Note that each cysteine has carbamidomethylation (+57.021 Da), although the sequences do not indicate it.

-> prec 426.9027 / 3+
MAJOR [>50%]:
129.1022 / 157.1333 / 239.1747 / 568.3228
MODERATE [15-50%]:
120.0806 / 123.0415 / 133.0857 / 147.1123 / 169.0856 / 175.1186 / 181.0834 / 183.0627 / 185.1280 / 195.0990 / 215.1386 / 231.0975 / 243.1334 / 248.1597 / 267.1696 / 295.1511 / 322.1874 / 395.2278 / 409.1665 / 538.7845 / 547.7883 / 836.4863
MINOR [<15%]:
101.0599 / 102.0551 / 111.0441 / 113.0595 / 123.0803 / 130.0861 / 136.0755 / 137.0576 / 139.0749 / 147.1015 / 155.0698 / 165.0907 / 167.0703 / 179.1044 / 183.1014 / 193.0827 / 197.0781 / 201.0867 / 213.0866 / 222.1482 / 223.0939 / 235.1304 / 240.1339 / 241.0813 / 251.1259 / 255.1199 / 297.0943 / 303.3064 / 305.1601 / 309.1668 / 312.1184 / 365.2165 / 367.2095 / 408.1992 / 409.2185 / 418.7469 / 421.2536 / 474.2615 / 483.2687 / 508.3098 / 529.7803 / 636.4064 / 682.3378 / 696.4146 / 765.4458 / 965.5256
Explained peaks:
y1 +K 147.1123
y2 +T 248.1597
y3 +F 395.2278
y4 +L 508.3098
y5 +K 636.4064
y6 +E 765.4458
y7 +A 836.4863
y7^2 418.7469
y8 +E 965.5256
y8^2 483.2687
y9^2 +E 547.7883
b2 +AL 185.1280
y1-H2O 129.1022
y1-NH3 130.0861
y8-H2O^2 474.2615
y9-H2O^2 538.7845
a2 157.1333
Imm-E 102.0551
Imm-F 120.0806
Candidate sequences:
#1 ALEEAEKLFTK (very high, 99%)
Modifications: none | Molecular formula: C58H95N13O19 | Theoretical neutral mass: 1277.6867 Da | Precursor mass error: -0.3 ppm | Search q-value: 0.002 | Precursor neutral mass: 1277.686 Da | Stretches of unproven order: A1-L2

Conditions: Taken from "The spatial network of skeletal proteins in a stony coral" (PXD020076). The material is from Stylophora pistillata. Experimental condition: material: skeleton (cleaned skeletal powder); treatment: BS3 cross-linking; extract: EDTA-soluble skeletal organic matrix. Proteolysis was carried out with trypsin. Recorded on Q Exactive HF.